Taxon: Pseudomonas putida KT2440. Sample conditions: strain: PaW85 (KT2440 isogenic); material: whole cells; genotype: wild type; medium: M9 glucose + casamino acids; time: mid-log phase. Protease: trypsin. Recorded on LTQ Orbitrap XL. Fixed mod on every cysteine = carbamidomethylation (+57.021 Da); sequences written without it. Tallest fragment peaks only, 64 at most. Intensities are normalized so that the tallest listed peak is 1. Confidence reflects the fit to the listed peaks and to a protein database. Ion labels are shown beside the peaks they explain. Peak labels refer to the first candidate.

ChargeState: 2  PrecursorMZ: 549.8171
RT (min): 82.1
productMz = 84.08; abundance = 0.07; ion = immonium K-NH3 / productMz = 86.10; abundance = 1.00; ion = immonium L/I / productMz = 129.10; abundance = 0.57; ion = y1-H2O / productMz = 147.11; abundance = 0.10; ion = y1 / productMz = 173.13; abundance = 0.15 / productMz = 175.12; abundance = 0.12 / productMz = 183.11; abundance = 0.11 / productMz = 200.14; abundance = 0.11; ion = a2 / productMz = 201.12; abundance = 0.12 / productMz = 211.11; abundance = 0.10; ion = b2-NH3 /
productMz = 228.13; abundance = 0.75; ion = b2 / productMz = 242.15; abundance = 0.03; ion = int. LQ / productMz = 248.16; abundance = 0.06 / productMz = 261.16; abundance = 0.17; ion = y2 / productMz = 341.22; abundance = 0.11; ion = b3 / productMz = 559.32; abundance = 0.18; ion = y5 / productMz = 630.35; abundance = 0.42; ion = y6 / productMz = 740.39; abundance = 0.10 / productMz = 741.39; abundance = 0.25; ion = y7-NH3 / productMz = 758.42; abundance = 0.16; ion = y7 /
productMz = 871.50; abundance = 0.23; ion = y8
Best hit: LNLQAGQINK
Estimated confidence: confident
Modified residues: none
Calculated monoisotopic mass: 1097.6193 Da
Error: +0.3 ppm
From protein: 3-phosphoglycerate kinase (PP_0587, Q88QA7)
Residues: 100-109
Precursor neutral mass: 1097.620 Da
Order not shown by the fragments: L1-N2, G6-I8